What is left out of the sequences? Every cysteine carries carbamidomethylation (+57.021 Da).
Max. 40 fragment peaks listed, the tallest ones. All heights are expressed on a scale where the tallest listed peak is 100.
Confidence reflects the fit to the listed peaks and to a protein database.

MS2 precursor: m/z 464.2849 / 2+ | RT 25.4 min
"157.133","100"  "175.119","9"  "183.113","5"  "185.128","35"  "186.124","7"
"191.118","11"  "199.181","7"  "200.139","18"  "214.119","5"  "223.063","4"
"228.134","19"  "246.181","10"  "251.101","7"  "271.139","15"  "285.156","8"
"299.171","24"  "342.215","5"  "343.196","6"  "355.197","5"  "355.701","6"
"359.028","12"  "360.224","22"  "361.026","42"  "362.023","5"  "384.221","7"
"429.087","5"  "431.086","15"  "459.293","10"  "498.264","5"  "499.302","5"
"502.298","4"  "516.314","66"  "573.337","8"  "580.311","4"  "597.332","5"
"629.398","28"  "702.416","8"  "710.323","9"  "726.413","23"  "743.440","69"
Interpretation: ALNLGVNVK (prob. 0.99)
Molecular formula: C41H74N12O12
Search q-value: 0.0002
Neutral mass: 926.555 Da
Assigned peaks:
"157.133","100"(a2+)  "175.119","9"(unknown)  "183.113","5"(unknown)  "185.128","35"(b2+)  "186.124","7"(int(VN-CO))
"191.118","11"(unknown)  "199.181","7"(unknown)  "200.139","18"(int(LN-CO))  "214.119","5"(int(VN))  "223.063","4"(unknown)
"228.134","19"(int(LN))  "246.181","10"(y2+)  "251.101","7"(unknown)  "271.139","15"(int(GVN))  "285.156","8"(int(NLG))
"299.171","24"(b3+)  "342.215","5"(y3-H2O+)  "343.196","6"(y3-NH3+)  "355.197","5"(unknown)  "355.701","6"(unknown)
"359.028","12"(unknown)  "360.224","22"(y3+)  "361.026","42"(unknown)  "362.023","5"(unknown)  "384.221","7"(int(NLGV))
"429.087","5"(unknown)  "431.086","15"(unknown)  "459.293","10"(y4+)  "498.264","5"(unknown)  "499.302","5"(unknown)
"502.298","4"(unknown)  "516.314","66"(y5+)  "573.337","8"(unknown)  "580.311","4"(unknown)  "597.332","5"(unknown)
"629.398","28"(y6+)  "702.416","8"(unknown)  "710.323","9"(unknown)  "726.413","23"(y7-NH3+)  "743.440","69"(y7+)

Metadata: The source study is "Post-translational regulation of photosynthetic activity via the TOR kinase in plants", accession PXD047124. The sample was sourced from Nicotiana benthamiana. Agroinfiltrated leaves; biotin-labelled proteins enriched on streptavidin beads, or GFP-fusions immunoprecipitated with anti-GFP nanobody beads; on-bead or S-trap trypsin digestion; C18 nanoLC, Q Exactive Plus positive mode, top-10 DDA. Sample conditions: material: leaf; treatment: biotin labelling; time: 30 min; extract: streptavidin enrichment of biotinylated proteins. Enzyme: trypsin. Dissociation method: HCD.